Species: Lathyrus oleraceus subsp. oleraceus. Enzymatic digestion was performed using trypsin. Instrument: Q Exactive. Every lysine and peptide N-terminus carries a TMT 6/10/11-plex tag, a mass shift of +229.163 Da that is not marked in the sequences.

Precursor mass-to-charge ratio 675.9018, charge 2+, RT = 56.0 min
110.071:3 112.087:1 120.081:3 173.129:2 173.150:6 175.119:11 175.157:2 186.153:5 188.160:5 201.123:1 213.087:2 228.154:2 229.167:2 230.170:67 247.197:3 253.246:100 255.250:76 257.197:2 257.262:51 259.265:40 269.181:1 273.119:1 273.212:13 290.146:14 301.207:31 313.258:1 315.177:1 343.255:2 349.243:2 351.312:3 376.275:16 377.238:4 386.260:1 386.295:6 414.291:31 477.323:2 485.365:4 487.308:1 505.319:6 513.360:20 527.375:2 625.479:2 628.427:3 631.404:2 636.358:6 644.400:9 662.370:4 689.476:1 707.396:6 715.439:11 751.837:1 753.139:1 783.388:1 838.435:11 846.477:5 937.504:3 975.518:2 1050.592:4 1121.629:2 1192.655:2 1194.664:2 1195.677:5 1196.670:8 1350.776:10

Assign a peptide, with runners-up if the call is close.
ALVMAMEK (99%)

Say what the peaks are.
mz,ion
230.170,whole tag
273.212,a1
301.207,b1
376.275,y1
386.295,a2
414.291,b2
485.365,a3
487.308,y2-H2O
505.319,y2
513.360,b3
636.358,y3
644.400,b4
707.396,y4
715.439,b5
838.435,y5
846.477,b6
937.504,y6
975.518,b7
1050.592,y7